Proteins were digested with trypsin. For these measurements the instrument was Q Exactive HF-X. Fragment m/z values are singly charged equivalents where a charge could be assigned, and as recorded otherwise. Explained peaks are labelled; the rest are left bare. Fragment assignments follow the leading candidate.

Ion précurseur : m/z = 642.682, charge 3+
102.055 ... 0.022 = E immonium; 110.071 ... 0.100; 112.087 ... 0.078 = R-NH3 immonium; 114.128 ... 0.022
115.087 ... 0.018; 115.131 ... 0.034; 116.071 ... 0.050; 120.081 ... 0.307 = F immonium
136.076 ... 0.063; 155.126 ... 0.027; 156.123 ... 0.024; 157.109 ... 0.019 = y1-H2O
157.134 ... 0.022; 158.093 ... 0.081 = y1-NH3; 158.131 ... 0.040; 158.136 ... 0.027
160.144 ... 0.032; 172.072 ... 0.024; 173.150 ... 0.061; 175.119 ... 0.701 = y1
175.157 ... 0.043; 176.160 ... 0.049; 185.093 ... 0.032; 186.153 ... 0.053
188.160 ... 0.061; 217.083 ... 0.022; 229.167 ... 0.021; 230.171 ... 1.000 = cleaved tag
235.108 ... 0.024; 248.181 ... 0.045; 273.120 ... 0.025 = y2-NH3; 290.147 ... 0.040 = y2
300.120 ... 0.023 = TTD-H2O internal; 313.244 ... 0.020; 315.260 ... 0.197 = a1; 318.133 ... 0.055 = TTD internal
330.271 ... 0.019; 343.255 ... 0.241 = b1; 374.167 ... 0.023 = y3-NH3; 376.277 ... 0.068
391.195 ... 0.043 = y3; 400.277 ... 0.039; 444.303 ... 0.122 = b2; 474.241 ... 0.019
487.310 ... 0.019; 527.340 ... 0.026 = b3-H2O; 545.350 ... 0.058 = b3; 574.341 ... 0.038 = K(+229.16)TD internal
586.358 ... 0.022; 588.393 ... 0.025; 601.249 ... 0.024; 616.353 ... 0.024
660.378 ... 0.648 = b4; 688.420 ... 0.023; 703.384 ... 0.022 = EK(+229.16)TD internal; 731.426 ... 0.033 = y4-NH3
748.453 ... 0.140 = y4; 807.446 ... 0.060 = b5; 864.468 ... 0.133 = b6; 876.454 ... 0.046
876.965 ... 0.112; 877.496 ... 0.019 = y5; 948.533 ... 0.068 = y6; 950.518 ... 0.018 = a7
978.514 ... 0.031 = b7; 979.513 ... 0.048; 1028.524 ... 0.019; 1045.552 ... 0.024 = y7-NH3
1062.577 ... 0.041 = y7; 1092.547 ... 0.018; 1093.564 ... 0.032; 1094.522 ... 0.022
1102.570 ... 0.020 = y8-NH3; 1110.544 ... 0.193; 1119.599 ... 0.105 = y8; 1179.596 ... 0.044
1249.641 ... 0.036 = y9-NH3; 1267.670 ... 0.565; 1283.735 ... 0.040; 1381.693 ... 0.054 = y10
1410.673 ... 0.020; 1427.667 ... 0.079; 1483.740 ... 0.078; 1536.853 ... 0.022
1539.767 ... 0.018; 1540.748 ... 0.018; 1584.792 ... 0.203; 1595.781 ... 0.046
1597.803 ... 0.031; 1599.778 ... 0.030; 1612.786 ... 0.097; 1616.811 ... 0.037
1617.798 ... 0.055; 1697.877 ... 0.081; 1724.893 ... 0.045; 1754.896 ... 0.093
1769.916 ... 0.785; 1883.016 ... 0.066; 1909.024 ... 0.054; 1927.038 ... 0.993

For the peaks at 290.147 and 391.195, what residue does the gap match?
Measured gap 101.048 versus residue mass 101.048: a match to threonine (T).

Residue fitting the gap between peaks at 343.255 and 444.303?
The match is threonine (T): gap 101.048, residue mass 101.048.

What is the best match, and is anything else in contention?
(+229.16)-LTTDFGNAEK(+229.16)TDR, probability 99%

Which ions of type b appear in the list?
b1, b2, b3, b4, b5, b6 and b7.

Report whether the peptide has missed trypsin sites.
Cleavage was missed after K10, for a total of 1.

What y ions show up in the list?
y1, y2, y3, y4, y5, y6, y7, y8 and y10.

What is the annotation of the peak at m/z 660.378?
Peak at m/z 660.378, assigned b4: the first 4 residues (LTTD), charge 1+.